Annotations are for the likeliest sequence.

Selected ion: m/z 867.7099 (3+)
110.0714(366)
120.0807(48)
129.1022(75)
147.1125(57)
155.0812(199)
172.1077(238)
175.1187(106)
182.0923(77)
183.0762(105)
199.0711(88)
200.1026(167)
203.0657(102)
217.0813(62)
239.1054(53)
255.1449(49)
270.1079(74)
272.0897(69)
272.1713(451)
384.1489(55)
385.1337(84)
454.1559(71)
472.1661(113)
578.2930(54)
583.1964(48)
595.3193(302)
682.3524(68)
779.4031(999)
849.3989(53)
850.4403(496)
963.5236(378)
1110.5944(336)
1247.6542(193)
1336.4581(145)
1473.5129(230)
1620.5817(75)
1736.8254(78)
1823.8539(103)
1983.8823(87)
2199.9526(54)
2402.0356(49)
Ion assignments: y1 = 175.1187 | y2 = 272.1713 | y5 = 595.3193 | y6 = 682.3524 | y7 = 779.4031 | y8 = 850.4403 | y9 = 963.5236 | y10 = 1110.5944 | y11 = 1247.6542 | y16 = 1736.8254 | y17 = 1823.8539 | y18 = 1983.8823 | y20 = 2199.9526 | y22 = 2402.0356 | b2 = 200.1026 | y2-NH3 = 255.1449 | y5-NH3 = 578.2930 | b2-H2O = 182.0923 | b2-NH3 = 183.0762 | b3-NH3 = 270.1079 | b4-H2O = 384.1489 | b4-NH3 = 385.1337 | b5-NH3 = 472.1661 | b13-H2O = 1336.4581 | b14-H2O = 1473.5129 | b15-H2O = 1620.5817 | a2 = 172.1077 | int SE-H2O = 199.0711 | int SD = 203.0657 | int SE = 217.0813 | imm. H = 110.0714 | imm. F = 120.0807
Rank 1: QASDSEC[Carbamidomethyl]SSEDSAHFLAPSPPEPR
Posterior probability: 0.99
Mods: carbamidomethylation on C7; Elemental formula: C107H161N31O43S; Precursor error: -0.3 ppm; Explained intensity: 90%; Cleavages seen: 14 of 23; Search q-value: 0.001; Protein match: Regulatory protein zeste (SFRICE_000716, A0A2H1WJI6); Location: 1312-1335; Observed mass: 2600.108 Da

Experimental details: Species listed for the study: Spodoptera frugiperda and Trichoplusia ni. The sample was digested using trypsin. Fragment peaks have been charge-reduced to 1+ wherever their charge could be determined.